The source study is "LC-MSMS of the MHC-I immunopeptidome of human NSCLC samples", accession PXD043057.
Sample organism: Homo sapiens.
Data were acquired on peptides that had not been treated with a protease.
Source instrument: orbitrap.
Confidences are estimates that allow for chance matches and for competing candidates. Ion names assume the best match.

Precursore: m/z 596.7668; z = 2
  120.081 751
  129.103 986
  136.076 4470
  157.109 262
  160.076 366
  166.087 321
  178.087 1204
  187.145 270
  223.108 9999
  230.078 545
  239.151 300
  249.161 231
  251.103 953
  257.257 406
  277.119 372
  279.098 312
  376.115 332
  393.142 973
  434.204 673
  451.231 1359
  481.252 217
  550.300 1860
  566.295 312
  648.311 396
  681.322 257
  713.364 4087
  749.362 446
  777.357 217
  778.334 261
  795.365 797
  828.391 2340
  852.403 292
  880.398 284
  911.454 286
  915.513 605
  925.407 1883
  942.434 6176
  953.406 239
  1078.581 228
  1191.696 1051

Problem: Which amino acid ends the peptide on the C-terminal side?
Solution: Phenylalanine, written F.

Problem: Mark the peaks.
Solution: 166.09: y(1); 451.23: y(3); 550.30: y(4); 713.36: y(5); 828.39: y(6); 942.43: y(7); 251.10: b(2); 277.12: y(2)-H2O; 434.20: y(3)-NH3; 925.41: y(7)-NH3; 880.40: b(7)-H2O; 223.11: a(2); 230.08: internal ND; 279.10: internal DY; 393.14: internal YND; 120.08: immonium F; 136.08: immonium Y

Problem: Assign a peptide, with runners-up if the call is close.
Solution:
- SYNDYVREF	99%

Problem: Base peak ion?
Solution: The ion at m/z 223.108 is a(2), corresponding to the first 2 residues (SY), charge 1+, minus CO.

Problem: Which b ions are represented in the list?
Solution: b2.